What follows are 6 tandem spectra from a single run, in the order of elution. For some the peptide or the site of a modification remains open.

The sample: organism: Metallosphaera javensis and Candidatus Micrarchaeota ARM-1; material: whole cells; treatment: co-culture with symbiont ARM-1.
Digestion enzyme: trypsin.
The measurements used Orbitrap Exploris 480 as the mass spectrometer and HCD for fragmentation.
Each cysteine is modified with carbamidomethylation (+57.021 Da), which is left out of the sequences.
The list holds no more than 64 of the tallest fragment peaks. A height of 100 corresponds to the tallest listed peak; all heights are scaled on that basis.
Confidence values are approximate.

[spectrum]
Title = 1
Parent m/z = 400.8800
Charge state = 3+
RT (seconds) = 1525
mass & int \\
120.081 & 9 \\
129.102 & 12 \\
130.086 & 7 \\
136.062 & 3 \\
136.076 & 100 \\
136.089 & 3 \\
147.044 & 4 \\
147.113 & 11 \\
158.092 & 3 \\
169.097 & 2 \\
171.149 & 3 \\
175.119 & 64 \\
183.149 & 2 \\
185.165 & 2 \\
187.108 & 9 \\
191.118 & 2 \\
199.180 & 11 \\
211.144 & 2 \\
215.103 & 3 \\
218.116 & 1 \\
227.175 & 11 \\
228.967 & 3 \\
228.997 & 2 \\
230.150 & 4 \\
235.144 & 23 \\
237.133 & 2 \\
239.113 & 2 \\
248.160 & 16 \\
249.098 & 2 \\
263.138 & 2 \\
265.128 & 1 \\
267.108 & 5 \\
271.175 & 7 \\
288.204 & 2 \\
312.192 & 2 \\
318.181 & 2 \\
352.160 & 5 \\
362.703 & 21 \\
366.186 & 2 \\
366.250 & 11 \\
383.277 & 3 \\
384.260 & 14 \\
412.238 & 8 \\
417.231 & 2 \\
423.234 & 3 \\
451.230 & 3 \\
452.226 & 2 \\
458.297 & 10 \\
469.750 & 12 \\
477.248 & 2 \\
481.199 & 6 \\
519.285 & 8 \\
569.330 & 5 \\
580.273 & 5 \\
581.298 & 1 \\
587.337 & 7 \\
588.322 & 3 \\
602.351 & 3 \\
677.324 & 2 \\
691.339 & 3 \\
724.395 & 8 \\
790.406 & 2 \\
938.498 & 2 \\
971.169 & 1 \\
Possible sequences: unknown

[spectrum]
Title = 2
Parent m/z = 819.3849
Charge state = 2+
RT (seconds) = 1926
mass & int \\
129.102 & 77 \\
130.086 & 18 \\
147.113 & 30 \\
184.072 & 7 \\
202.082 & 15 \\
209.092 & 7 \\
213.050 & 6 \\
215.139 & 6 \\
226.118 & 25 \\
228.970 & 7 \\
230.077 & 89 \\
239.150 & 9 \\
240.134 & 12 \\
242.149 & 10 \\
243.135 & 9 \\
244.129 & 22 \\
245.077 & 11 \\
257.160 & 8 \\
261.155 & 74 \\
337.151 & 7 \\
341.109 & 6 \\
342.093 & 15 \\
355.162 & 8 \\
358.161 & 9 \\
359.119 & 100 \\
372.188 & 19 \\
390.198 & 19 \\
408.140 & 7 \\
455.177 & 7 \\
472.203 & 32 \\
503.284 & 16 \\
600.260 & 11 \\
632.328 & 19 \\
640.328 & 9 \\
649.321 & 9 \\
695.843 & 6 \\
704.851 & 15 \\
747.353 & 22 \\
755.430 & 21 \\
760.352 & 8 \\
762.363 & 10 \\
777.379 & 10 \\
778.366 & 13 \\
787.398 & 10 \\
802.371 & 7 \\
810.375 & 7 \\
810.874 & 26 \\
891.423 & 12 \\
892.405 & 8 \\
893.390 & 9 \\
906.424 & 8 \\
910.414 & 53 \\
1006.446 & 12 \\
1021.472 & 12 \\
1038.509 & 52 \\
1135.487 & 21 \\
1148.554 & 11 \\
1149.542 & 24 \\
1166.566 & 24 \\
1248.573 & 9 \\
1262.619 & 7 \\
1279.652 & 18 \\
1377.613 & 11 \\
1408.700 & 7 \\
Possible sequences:
  NN(deam)ELQKYDELENK - probable
  N(deam)NELQKYDELENK - outside chance
Calculated mass: 1636.7580 Da; Share of listed intensity explained: 85%; Backbone bonds with an ion: 12 of 12
Explained peaks for the first candidate: y_1-H2O 129.102 | y_1-NH3 130.086 | y_1 147.113 | a_2 202.082 | b_2-NH3 213.050 | EL-CO internal 215.139 | b_2 230.077 | LQ internal 242.149 | EL internal 243.135 | y_2-NH3 244.129 | N(deam)E internal 245.077 | QK internal 257.160 | y_2 261.155 | b_3-H2O 341.109 | b_3-NH3 342.093 | N(deam)EL internal 358.161 | b_3 359.119 | y_3-H2O 372.188 | y_3 390.198 | YDE internal 408.140 | b_4-NH3 455.177 | b_4 472.203 | y_4 503.284 | b_5 600.260 | y_5 632.328 | y_10++ 640.328 | y_11-H2O++ 695.843 | y_11++ 704.851 | y_6 747.353 | y_12++ 762.363 | parent-H2O++ 810.375 | parent-NH3++ 810.874 | b_7 891.423 | y_7-H2O 892.405 | y_7-NH3 893.390 | y_7 910.414 | b_8 1006.446 | y_8 1038.509 | b_9 1135.487 | y_9-H2O 1148.554 | y_9-NH3 1149.542 | y_9 1166.566 | b_10 1248.573 | y_10-NH3 1262.619 | y_10 1279.652 | b_11 1377.613 | y_11 1408.700

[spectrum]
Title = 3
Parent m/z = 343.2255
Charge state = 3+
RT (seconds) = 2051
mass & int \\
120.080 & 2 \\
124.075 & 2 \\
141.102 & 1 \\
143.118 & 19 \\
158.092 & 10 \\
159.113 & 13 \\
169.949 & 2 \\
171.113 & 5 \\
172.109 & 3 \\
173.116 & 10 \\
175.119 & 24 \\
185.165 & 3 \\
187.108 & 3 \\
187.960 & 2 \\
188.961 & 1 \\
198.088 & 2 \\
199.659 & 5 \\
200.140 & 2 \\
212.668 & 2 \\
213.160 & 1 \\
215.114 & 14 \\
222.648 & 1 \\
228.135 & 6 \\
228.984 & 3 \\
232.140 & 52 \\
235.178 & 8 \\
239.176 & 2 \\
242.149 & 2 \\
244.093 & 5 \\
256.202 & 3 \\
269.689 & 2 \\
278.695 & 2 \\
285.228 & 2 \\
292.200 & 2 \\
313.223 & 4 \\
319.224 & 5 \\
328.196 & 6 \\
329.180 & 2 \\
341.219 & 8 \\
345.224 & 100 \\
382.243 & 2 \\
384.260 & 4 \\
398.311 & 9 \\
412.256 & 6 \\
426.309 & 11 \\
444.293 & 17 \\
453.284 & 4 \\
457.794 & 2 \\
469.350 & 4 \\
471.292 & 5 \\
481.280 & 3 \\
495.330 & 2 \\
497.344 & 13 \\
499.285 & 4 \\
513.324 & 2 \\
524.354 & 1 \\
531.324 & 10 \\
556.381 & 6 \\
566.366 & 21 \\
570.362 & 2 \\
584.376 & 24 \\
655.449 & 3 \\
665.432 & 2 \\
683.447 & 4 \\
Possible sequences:
  VK(me)ALASVLGR - favoured
Explained peaks: LG-CO internal 143.118 | y_1-NH3 158.092 | SV-CO internal 159.113 | LG internal 171.113 | y_3++ 173.116 | y_1 175.119 | VL-CO internal 185.165 | SV internal 187.108 | VL internal 213.160 | y_2-NH3 215.114 | y_4++ 222.648 | y_2 232.140 | a_3 285.228 | b_3 313.223 | y_3-NH3 328.196 | y_3 345.224 | a_4 398.311 | b_4 426.309 | y_4 444.293 | a_5 469.350 | b_5 497.344 | y_5 531.324 | a_6 556.381 | b_6-H2O 566.366 | b_6 584.376 | a_7 655.449 | b_7-H2O 665.432 | b_7 683.447

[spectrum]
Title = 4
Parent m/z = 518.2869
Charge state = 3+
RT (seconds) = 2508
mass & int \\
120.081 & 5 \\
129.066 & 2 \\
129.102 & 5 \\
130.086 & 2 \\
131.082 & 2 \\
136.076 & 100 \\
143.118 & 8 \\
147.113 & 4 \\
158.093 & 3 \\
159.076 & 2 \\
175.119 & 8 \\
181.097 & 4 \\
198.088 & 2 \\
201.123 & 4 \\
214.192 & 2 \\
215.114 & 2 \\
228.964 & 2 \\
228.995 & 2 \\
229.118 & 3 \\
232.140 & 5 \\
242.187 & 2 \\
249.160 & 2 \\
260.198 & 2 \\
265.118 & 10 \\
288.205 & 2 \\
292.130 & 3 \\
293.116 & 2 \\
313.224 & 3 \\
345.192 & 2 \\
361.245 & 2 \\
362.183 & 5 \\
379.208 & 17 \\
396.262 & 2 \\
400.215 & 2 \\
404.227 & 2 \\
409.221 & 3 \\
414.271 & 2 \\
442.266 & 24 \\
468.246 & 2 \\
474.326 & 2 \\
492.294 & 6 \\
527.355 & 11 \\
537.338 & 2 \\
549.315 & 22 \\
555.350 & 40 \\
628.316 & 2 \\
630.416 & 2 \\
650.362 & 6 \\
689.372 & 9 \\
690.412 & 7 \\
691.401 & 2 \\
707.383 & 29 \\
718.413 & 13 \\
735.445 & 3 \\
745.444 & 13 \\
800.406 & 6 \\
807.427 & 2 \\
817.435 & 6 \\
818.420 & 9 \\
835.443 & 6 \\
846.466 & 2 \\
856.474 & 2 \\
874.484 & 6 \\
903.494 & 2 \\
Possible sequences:
  K(me)VAEIYQGTGIFGR - probable
Calculated mass: 1551.8409 Da; Share of listed intensity explained: 76%; Backbone bonds with an ion: 12 of 13; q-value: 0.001
Explained peaks: immonium F 120.081 | GT-CO internal 131.082 | immonium Y 136.076 | y_1-NH3 158.093 | GT internal 159.076 | y_1 175.119 | a_2 214.192 | y_2-NH3 215.114 | y_2 232.140 | b_2 242.187 | YQ internal 292.130 | b_3 313.224 | y_7-H2O++ 345.192 | y_3-NH3 362.183 | y_3 379.208 | y_8-H2O++ 409.221 | a_4 414.271 | b_4 442.266 | y_4 492.294 | a_5 527.355 | b_5-H2O 537.338 | y_5 549.315 | b_5 555.350 | y_6 650.362 | y_7-H2O 689.372 | y_7 707.383 | b_6 718.413 | y_8-H2O 817.435 | y_8-NH3 818.420 | y_8 835.443 | b_7 846.466 | b_8 903.494

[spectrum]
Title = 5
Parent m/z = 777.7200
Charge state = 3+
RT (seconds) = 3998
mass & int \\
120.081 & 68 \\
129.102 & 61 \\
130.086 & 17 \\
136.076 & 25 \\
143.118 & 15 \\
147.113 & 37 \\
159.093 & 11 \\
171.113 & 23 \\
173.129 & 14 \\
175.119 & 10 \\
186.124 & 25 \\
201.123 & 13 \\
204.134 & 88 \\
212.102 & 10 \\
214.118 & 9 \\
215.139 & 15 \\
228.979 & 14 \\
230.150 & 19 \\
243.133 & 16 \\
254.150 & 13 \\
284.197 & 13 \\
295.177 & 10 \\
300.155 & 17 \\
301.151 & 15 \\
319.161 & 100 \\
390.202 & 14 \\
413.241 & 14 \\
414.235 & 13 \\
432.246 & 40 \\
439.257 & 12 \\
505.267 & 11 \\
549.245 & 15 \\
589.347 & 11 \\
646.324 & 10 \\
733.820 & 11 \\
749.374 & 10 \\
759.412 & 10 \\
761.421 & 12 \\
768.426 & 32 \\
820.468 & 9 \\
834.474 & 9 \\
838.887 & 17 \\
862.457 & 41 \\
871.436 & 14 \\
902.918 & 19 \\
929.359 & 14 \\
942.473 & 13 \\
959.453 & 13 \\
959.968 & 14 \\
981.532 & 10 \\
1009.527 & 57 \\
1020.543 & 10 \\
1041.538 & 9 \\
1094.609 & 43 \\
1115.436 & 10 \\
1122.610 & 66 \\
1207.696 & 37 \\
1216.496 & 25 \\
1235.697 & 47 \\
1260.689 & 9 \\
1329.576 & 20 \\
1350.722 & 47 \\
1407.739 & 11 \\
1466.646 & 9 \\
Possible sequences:
  LGLEIGAPLHLTWSCYEGGEK isolated at M+1 - secure
Calculated mass: 2329.1413 Da; Share of listed intensity explained: 27%; Backbone bonds with an ion: 12 of 20; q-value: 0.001
Explained peaks: y_1-H2O 129.102 | y_1-NH3 130.086 | immonium Y 136.076 | a_2 143.118 | y_1 147.113 | immonium W 159.093 | b_2 171.113 | b_3 284.197 | GLE internal 300.155 | y_4 390.202 | b_4 413.241 | y_12++ 733.820 | y_14++ 838.887 | y_16++ 902.918 | y_8 929.359 | y_17++ 959.453 | y_9 1115.436 | y_10 1216.496 | y_11 1329.576 | y_12 1466.646

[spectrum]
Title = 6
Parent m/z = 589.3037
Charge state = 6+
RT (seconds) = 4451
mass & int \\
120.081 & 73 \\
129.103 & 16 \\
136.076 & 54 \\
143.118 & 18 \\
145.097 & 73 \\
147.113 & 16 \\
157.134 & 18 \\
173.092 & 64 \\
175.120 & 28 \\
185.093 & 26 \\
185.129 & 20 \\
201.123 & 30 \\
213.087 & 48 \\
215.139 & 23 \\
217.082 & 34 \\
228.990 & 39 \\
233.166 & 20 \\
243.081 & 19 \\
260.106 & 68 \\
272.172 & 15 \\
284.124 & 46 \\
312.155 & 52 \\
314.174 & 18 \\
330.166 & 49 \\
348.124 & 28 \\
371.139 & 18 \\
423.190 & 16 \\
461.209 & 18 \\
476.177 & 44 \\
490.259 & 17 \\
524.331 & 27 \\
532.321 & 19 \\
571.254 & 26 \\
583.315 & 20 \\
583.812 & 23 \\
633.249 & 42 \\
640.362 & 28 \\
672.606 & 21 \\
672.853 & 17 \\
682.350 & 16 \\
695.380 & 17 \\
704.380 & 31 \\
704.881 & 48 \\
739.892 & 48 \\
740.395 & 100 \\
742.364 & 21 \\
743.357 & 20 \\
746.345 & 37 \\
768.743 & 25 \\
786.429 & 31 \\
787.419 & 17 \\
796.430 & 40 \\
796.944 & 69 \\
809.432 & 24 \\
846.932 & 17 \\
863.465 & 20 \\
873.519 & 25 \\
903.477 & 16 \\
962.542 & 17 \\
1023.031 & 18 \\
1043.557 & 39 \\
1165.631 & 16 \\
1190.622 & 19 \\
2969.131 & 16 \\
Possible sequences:
  LEDMRVVPDAVFITHLHIDHFSGIFDHLVR isolated at M+2 - probable
Calculated mass: 3527.8136 Da; Share of listed intensity explained: 18%; Backbone bonds with an ion: 8 of 29; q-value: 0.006
Explained peaks: immonium F 120.081 | y_1 175.120 | a_2 215.139 | a_3 330.166 | y_4 524.331 | y_19+++ 768.743 | y_6 786.429 | y_14++ 846.932 | y_15++ 903.477 | y_9 1043.557 | y_10 1190.622